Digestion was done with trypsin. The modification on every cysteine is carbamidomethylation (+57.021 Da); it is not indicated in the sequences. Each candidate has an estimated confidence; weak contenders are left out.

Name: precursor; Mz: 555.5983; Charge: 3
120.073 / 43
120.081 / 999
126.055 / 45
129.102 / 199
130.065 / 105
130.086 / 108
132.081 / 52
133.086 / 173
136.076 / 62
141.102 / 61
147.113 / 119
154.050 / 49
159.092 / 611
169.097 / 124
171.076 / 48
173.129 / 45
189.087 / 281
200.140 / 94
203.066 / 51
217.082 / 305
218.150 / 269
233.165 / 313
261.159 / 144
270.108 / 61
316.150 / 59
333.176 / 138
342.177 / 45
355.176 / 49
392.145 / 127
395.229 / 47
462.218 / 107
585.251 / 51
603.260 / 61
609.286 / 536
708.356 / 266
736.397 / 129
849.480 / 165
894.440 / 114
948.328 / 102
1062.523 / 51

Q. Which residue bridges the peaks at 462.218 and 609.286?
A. The interval measures 147.068 and matches phenylalanine (F), residue mass 147.068.

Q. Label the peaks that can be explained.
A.
- y1, 147.113
- y2, 218.150
- y3, 333.176
- y4, 462.218
- y5, 609.286
- y6, 708.356
- y7, 894.440
- y9, 1062.523
- b2, 217.082
- b6, 603.260
- y1-H2O, 129.102
- y1-NH3, 130.086
- y2-H2O, 200.140
- y3-NH3, 316.150
- b6-H2O, 585.251
- a2, 189.087
- int. AP-CO, 141.102
- int. AP, 169.097
- int. SD, 203.066
- int. PAW, 355.176
- int. FED, 392.145
- F immonium, 120.081
- W immonium, 159.092

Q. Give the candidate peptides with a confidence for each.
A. SELSDAPAWVFEDAK (near certain, 99%)

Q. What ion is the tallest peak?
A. Peak m/z 120.081 -> F immonium: the immonium ion of phenylalanine.